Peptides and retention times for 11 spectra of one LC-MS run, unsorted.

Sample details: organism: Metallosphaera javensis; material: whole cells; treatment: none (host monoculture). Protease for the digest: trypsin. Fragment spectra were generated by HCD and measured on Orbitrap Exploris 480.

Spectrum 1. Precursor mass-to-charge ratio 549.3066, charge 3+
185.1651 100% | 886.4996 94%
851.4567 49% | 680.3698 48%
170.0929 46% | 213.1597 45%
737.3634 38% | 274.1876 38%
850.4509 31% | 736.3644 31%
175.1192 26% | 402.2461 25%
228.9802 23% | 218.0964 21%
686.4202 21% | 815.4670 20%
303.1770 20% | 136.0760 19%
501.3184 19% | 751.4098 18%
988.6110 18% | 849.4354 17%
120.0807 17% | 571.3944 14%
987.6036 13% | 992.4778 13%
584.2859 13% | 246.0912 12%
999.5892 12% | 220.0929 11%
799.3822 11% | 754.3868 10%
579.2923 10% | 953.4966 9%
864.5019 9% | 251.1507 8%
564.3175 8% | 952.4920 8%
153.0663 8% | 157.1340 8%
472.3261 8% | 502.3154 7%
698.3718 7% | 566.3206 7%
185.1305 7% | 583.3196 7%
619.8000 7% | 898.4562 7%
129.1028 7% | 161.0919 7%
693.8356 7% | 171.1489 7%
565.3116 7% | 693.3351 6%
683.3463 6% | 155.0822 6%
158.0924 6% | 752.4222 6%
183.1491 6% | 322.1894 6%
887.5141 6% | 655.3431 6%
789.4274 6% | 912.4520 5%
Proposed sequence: IVVAFDHLAPPPDVR [0.99]
Fragment ions:
y1: 175.1192
y2: 274.1876
y5: 583.3196
y6: 680.3698
y7: 751.4098
y8: 864.5019
b2: 213.1597
y1-NH3: 158.0924
y5-H2O: 565.3116
a2: 185.1651
HLA internal: 322.1894
imm(F): 120.0807
Recorded at 52.9 min

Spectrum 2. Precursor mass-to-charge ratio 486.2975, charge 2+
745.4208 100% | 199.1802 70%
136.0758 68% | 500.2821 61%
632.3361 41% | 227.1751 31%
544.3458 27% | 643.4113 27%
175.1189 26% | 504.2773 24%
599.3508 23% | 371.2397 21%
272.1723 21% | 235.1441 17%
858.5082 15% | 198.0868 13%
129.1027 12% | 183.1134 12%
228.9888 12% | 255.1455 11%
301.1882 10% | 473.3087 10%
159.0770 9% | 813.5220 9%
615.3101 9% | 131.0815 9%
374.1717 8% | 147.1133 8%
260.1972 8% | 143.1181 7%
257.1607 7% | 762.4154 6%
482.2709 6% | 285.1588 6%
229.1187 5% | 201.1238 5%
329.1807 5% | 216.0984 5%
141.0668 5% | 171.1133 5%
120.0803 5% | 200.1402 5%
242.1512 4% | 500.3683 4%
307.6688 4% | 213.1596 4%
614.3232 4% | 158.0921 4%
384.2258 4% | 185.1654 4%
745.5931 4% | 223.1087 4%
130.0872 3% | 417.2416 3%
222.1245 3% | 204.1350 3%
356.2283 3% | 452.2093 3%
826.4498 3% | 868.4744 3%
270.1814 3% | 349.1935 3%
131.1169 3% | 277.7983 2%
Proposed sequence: GTGLVAGGVLK [0.99]
Fragment ions:
y1: 147.1133
y2: 260.1972
y5: 473.3087
y6: 544.3458
y7: 643.4113
y9: 813.5220
b2: 159.0770
b3: 216.0984
b4: 329.1807
y1-H2O: 129.1027
y1-NH3: 130.0872
b2-H2O: 141.0668
b3-H2O: 198.0868
a2: 131.0815
a4: 301.1882
Recorded at 35.9 min

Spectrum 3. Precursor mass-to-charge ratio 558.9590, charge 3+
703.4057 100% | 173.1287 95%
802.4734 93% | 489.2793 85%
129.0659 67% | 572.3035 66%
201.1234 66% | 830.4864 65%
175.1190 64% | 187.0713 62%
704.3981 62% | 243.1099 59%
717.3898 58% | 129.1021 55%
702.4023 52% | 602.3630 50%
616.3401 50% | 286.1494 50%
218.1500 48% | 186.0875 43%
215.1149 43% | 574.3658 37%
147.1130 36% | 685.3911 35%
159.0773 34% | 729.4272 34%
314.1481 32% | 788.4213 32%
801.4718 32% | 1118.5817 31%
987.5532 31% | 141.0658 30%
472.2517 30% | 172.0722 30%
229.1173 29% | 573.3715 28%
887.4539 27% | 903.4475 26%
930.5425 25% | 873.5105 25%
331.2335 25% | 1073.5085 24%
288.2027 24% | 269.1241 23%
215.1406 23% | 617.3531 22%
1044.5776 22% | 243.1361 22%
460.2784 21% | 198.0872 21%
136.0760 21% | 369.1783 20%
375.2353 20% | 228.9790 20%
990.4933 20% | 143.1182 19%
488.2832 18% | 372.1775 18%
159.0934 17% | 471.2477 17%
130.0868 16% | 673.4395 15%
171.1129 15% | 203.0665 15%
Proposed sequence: KSIGADISDADINSIR [0.99]
Fragment ions:
y1: 175.1190
y2: 288.2027
y3: 375.2353
y4: 489.2793
y5: 602.3630
y6: 717.3898
y7: 788.4213
y8: 903.4475
y9: 990.4933
b6: 572.3035
b7: 685.3911
b9: 887.4539
b11: 1073.5085
y4-NH3: 472.2517
Recorded at 40.6 min

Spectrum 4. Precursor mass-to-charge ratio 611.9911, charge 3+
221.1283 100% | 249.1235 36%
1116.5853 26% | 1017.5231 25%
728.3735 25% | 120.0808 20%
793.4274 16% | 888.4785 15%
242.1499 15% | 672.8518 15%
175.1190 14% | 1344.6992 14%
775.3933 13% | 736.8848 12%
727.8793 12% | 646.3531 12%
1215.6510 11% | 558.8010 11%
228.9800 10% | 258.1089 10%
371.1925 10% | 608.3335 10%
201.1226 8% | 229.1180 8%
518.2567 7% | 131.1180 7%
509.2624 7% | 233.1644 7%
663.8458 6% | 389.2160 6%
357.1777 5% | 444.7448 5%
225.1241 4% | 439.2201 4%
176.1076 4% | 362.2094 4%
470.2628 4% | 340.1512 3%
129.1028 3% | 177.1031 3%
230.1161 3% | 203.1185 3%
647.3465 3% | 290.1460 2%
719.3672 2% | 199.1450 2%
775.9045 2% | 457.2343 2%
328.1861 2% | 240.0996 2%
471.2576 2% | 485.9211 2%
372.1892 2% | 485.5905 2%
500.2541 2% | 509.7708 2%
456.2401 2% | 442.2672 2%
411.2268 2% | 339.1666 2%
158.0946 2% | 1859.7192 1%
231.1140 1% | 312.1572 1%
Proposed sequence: TFLQEVVELEKEVDR [0.99]
Fragment ions:
y1: 175.1190
y2: 290.1460
y3: 389.2160
y4: 518.2567
y5: 646.3531
y6: 775.3933
y7: 888.4785
y7²⁺: 444.7448
y8: 1017.5231
y8²⁺: 509.2624
y9: 1116.5853
y9²⁺: 558.8010
y10: 1215.6510
y10²⁺: 608.3335
y11: 1344.6992
y11²⁺: 672.8518
y12²⁺: 736.8848
y13²⁺: 793.4274
b2: 249.1235
b3: 362.2094
y1-NH3: 158.0946
y3-NH3: 372.1892
y11-H2O²⁺: 663.8458
y12-H2O²⁺: 727.8793
y12-NH3²⁺: 728.3735
b2-H2O: 231.1140
a2: 221.1283
VV internal: 199.1450
EV-CO internal: 201.1226
EV internal: 229.1180
QE-H2O internal: 240.0996
LQ internal: 242.1499
QE internal: 258.1089
EVV internal: 328.1861
QEV-H2O internal: 339.1666
QEV internal: 357.1777
LQE internal: 371.1925
LQEV internal: 470.2628
imm(F): 120.0808
Recorded at 72.9 min

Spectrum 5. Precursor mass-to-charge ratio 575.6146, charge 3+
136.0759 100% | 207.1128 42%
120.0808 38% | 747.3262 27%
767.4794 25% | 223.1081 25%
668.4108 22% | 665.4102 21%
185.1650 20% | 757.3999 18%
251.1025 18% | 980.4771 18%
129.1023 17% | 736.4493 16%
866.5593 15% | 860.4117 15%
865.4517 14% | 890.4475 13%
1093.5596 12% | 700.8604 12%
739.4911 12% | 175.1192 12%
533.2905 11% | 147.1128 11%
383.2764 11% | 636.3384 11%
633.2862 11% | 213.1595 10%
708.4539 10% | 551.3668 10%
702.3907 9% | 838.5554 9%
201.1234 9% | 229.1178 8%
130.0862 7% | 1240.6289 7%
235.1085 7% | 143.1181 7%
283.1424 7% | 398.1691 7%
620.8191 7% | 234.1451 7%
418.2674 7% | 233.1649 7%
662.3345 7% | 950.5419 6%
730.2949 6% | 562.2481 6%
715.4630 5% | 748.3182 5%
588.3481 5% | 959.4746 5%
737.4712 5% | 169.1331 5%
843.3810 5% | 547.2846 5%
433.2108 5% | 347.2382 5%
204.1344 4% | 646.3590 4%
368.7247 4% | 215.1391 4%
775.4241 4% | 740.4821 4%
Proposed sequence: AYSYFLDYNGLRDK [0.99]
Fragment ions:
y1: 147.1128
y5: 588.3481
y6: 702.3907
y7: 865.4517
y8: 980.4771
y9: 1093.5596
y9²⁺: 547.2846
y10: 1240.6289
y10²⁺: 620.8191
b2: 235.1085
y1-H2O: 129.1023
y1-NH3: 130.0862
a2: 207.1128
SYF internal: 398.1691
imm(F): 120.0808
imm(Y): 136.0759
Recorded at 49.9 min

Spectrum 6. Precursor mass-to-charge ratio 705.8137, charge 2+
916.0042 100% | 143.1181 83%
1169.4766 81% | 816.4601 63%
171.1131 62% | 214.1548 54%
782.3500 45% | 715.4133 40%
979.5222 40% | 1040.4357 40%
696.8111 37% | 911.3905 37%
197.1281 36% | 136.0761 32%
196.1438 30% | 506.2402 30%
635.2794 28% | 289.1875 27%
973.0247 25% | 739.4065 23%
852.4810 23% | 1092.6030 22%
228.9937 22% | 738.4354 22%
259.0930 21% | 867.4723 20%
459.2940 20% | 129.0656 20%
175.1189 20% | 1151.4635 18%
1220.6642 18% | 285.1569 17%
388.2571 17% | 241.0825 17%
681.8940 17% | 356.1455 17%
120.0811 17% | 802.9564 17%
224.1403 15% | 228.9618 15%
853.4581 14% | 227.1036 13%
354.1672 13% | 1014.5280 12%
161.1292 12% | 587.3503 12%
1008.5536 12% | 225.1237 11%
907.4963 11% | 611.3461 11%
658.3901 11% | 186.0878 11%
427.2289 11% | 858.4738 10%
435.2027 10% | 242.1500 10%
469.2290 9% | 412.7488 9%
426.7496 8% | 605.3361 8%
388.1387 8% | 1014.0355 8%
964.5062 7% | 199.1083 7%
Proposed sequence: QIEEEFEAMER [0.99]
Fragment ions:
y1: 175.1189
y3: 435.2027
y4: 506.2402
y5: 635.2794
y6: 782.3500
y7: 911.3905
y8: 1040.4357
y9: 1169.4766
b2: 242.1500
y9-H2O: 1151.4635
b2-H2O: 224.1403
b2-NH3: 225.1237
b3-NH3: 354.1672
a2: 214.1548
p-H2O²⁺: 696.8111
imm(F): 120.0811
Recorded at 45.8 min

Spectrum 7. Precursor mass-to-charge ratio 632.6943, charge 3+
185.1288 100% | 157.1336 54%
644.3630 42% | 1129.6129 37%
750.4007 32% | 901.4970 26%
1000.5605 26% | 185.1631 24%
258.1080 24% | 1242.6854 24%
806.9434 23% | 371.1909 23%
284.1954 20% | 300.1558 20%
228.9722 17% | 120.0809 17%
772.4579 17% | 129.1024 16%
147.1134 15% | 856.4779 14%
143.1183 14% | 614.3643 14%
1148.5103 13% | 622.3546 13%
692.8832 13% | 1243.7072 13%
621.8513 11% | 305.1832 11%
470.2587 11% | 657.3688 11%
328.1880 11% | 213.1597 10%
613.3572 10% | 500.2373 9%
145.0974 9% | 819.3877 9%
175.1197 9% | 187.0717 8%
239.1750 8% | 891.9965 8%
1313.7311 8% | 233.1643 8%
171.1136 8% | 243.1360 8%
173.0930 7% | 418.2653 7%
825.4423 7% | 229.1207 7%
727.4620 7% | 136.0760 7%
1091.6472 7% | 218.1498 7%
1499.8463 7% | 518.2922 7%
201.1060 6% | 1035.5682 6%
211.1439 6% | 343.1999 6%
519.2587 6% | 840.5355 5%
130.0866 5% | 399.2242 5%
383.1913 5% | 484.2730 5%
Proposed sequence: IAVLDAALEVEKPEISAK [0.99]
Fragment ions:
y1: 147.1134
y2: 218.1498
y3: 305.1832
y4: 418.2653
y6: 644.3630
y7: 772.4579
y8: 901.4970
y9: 1000.5605
y10: 1129.6129
y11: 1242.6854
y11²⁺: 621.8513
y12: 1313.7311
y12²⁺: 657.3688
y13²⁺: 692.8832
y14²⁺: 750.4007
y15²⁺: 806.9434
y16²⁺: 856.4779
y17²⁺: 891.9965
b2: 185.1288
b3: 284.1954
y1-H2O: 129.1024
y1-NH3: 130.0866
a2: 157.1336
AV-CO internal: 143.1183
AV internal: 171.1136
VL-CO internal: 185.1631
DA internal: 187.0717
VL internal: 213.1597
LE internal: 243.1360
DAA internal: 258.1080
LDA internal: 300.1558
VLD internal: 328.1880
LDAA internal: 371.1909
AVLD internal: 399.2242
y11²⁺ iso1: 622.3546
Recorded at 59.2 min

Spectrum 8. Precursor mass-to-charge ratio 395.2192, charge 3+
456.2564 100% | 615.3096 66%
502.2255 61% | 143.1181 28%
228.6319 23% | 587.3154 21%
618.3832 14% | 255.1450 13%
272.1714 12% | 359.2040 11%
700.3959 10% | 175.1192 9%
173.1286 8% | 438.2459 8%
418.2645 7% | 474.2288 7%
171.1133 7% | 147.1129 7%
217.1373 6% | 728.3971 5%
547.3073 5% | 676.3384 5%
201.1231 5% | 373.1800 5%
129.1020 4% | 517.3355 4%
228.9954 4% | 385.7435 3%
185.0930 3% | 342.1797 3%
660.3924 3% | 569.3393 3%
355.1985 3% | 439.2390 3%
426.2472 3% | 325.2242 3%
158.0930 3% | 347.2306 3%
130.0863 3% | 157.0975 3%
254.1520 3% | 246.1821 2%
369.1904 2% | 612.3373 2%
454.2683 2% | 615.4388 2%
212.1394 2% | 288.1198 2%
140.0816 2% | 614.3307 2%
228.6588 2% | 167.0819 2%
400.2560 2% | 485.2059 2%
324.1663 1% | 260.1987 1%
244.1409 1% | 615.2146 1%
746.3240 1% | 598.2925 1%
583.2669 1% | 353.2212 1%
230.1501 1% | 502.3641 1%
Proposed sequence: RSEELLPSPR [0.99]
Fragment ions:
y1: 175.1192
y2: 272.1714
y3: 359.2040
y4: 456.2564
y4²⁺: 228.6319
y5: 569.3393
b2: 244.1409
b3: 373.1800
b4: 502.2255
b5: 615.3096
b6: 728.3971
y1-NH3: 158.0930
y2-NH3: 255.1450
y3-NH3: 342.1797
y4-H2O: 438.2459
a4: 474.2288
a5: 587.3154
a6: 700.3959
PS-CO internal: 157.0975
PS-H2O internal: 167.0819
PS internal: 185.0930
Recorded at 26.5 min

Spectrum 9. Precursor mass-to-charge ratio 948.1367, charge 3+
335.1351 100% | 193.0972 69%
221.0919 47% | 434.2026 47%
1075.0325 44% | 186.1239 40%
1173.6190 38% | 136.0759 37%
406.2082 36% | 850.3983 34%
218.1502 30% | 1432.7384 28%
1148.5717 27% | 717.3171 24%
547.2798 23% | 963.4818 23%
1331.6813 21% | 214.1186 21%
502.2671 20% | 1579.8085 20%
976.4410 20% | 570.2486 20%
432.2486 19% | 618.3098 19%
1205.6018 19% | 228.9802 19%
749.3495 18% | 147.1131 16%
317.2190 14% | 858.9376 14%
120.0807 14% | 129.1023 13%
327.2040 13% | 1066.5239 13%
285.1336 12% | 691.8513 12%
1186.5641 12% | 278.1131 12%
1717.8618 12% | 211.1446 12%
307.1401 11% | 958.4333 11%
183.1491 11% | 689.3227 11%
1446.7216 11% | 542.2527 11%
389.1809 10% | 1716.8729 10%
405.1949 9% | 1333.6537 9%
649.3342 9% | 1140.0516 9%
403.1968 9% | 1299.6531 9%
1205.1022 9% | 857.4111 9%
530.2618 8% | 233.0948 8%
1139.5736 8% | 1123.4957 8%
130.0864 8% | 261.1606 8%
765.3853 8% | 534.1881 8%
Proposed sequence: GYNVLFPMGFHFTGTPIITMADDVAK [0.99]
Fragment ions:
y1: 147.1131
y2: 218.1502
y3: 317.2190
y4: 432.2486
y6: 618.3098
y7: 749.3495
y8: 850.3983
y9: 963.4818
y11: 1173.6190
y13: 1331.6813
y14: 1432.7384
y15: 1579.8085
y16: 1716.8729
y16²⁺: 858.9376
y20²⁺: 1075.0325
y22²⁺: 1205.1022
b2: 221.0919
b3: 335.1351
b4: 434.2026
b21²⁺: 1148.5717
y1-H2O: 129.1023
y1-NH3: 130.0864
y20-NH3²⁺: 1066.5239
b5-NH3: 530.2618
b21-H2O²⁺: 1139.5736
b21-NH3²⁺: 1140.0516
a2: 193.0972
a3: 307.1401
a4: 406.2082
PI-CO internal: 183.1491
NV-CO internal: 186.1239
PI internal: 211.1446
NV internal: 214.1186
TM internal: 233.0948
LF internal: 261.1606
YN internal: 278.1131
FH internal: 285.1336
NVL internal: 327.2040
PMGFH internal: 570.2486
PMGFHF internal: 717.3171
imm(F): 120.0807
imm(Y): 136.0759
y22²⁺ iso1: 1205.6018
y16 iso1: 1717.8618
Recorded at 75.9 min

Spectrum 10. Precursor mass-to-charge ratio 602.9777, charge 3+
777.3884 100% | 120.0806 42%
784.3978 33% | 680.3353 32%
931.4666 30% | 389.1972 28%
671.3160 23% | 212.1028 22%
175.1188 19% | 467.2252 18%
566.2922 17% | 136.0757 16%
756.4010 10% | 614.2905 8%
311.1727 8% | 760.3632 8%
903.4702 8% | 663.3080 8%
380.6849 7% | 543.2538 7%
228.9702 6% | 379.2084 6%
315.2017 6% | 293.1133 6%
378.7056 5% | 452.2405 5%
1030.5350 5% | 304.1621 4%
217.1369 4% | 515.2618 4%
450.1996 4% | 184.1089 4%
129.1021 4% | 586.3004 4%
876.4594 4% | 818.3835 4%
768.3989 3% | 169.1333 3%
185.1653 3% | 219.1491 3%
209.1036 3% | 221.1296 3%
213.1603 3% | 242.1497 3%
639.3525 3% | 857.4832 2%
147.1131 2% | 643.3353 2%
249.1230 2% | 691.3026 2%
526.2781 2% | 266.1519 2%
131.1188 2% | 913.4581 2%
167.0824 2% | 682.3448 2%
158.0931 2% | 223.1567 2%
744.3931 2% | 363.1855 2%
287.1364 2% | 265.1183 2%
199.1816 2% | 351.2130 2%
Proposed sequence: YELHAGVFIPNVYER [0.99]
Fragment ions:
y1: 175.1188
y2: 304.1621
y3: 467.2252
y4: 566.2922
y5: 680.3353
y6: 777.3884
y6²⁺: 389.1972
b2: 293.1133
b4: 543.2538
b5: 614.2905
b6: 671.3160
b9: 1030.5350
y1-NH3: 158.0931
y2-NH3: 287.1364
y3-NH3: 450.1996
y5-NH3: 663.3080
y6-NH3: 760.3632
y6-NH3²⁺: 380.6849
a2: 265.1183
a4: 515.2618
a5: 586.3004
PN-CO internal: 184.1089
HA internal: 209.1036
PN internal: 212.1028
PNV internal: 311.1727
LHAG internal: 379.2084
imm(F): 120.0806
imm(Y): 136.0757
Recorded at 55.0 min

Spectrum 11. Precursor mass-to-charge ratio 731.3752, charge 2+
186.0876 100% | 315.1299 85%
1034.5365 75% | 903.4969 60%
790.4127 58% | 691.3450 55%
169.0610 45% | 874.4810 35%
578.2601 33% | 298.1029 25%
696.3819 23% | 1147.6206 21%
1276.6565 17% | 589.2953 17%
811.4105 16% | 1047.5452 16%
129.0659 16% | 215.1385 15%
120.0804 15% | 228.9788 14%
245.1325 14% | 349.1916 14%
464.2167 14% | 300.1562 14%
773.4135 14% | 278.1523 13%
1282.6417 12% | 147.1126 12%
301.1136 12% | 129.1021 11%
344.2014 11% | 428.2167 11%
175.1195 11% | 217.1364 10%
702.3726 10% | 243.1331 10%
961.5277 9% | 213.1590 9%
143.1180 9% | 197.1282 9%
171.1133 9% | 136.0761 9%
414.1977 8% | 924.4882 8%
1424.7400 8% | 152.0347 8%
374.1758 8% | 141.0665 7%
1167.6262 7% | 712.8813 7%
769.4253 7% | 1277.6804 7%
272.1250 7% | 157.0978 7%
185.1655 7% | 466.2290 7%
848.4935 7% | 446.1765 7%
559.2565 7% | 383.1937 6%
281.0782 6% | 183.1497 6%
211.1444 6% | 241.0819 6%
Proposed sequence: GQEIMLVINDAMK [0.99]
Fragment ions:
y1: 147.1126
y2: 278.1523
y3: 349.1916
y4: 464.2167
y5: 578.2601
y6: 691.3450
y7: 790.4127
y8: 903.4969
y9: 1034.5365
y10: 1147.6206
y11: 1276.6565
b2: 186.0876
b3: 315.1299
b4: 428.2167
b5: 559.2565
y1-H2O: 129.1021
b2-NH3: 169.0610
b3-NH3: 298.1029
LV-CO internal: 185.1655
LV internal: 213.1590
EI-CO internal: 215.1385
IM-CO internal: 217.1364
EI internal: 243.1331
IM internal: 245.1325
NDA internal: 301.1136
MLV internal: 344.2014
EIM internal: 374.1758
INDA internal: 414.1977
Recorded at 64.3 min